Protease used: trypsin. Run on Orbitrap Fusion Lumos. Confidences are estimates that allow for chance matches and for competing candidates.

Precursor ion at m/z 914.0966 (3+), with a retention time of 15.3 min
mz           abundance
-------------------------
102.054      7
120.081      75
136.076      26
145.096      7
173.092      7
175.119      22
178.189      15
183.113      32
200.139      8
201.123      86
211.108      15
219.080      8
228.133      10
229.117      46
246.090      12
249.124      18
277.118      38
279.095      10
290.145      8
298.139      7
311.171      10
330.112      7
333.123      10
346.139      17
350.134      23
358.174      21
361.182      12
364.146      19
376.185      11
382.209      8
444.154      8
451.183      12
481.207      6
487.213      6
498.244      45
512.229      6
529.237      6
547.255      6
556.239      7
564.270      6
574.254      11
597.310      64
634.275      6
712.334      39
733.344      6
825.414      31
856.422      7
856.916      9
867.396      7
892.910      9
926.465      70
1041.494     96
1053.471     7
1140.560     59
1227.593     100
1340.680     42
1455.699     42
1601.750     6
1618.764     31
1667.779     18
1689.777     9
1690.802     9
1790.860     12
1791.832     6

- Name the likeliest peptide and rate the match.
  EVFESMNLTAYDLSVDTLDVHADR
How sure: 99%
Runners-up: none in contention

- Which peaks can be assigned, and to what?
  1227.593 y11, 1041.494 y9, 201.123 a2, 120.081 imm. F, 926.465 y8, 597.310 y5, 1140.560 y10, 229.117 b2, 498.244 y4, 1340.680 y12, 1455.699 y13, 712.334 y6, 277.118 int. FE, 825.414 y7, 1618.764 y14, 136.076 imm. Y, 350.134 int. AYD, 175.119 y1, 358.174 b3-H2O, 364.146 int. FES, 249.124 int. FE-CO, 346.139 int. FES-H2O, 211.108 b2-H2O, 246.090 int. MN, 1790.860 y16, 361.182 y3, 451.183 int. TAYD, 574.254 b5-H2O, 376.185 b3, 333.123 int. SMN, 279.095 int. YD, 228.133 int. NL, 200.139 int. NL-CO, 219.080 int. SM, 290.145 y2, 102.054 a1, 145.096 int. TA-CO, 173.092 int. TA, 487.213 b4-H2O, 1601.750 y14-NH3

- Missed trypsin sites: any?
  It has none.

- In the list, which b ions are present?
  b2 and b3.